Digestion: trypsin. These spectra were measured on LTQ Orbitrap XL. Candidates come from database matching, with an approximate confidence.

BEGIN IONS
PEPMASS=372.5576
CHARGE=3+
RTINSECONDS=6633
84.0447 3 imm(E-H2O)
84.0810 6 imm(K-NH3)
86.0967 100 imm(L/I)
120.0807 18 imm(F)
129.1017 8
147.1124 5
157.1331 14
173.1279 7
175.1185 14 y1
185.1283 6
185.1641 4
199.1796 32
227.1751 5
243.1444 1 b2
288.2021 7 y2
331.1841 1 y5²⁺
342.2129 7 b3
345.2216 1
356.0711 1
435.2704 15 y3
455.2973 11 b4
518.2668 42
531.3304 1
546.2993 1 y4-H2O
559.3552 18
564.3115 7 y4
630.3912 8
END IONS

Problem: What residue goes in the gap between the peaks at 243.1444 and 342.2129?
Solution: With a residue mass of 99.0684, valine (V) matches the gap of 99.0685.

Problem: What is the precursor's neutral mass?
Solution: 1114.651 Da, found by subtracting 1.00728 from the m/z and multiplying the difference by 3.

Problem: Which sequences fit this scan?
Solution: NKVIPEFIR (confidence 0.99)